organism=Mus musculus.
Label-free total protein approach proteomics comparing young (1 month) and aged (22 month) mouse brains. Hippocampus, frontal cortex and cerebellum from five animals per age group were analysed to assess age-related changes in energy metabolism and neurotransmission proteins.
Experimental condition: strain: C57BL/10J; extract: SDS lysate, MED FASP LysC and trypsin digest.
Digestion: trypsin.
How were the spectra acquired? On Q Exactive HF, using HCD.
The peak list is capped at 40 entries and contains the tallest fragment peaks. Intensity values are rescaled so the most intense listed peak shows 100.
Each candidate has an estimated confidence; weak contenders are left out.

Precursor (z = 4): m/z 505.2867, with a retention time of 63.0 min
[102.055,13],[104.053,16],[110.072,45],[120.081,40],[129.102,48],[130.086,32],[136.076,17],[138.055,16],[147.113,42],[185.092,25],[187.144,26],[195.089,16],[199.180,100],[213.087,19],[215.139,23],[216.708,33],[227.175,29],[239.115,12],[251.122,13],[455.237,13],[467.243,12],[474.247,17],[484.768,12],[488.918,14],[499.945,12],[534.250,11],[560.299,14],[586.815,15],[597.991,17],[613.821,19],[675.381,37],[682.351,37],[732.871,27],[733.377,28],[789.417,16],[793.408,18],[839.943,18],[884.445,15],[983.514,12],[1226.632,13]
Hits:
  LILTLTHGSVVSTRTYEK - firm
Modified residues: none | Calculated mass: 2017.1208 Da | Precursor error: -1.5 ppm | Bonds covered: 9 of 17 | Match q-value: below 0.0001 | Source protein: Fatty acid-binding protein, heart (Fabp3, P11404) | Residues: 114-131 | Organism: Mus musculus
Peak annotations:
E immonium	102.055
H immonium	110.072
y1-H2O	129.102
y1-NH3	130.086
Y immonium	136.076
y1	147.113
internal-LT-CO	187.144
internal-HG	195.089
a2	199.180
internal-LT	215.139
b2	227.175
internal-TH	239.115
y12(3+)	455.237
y13(3+)	488.918
y15(3+)	560.299
y16(3+)	597.991
y11(2+)	613.821
y12(2+)	682.351
y13(2+)	732.871
y13(2+)+i	733.377
y14(2+)	789.417
y15(2+)	839.943
y7	884.445
y8	983.514
y11	1226.632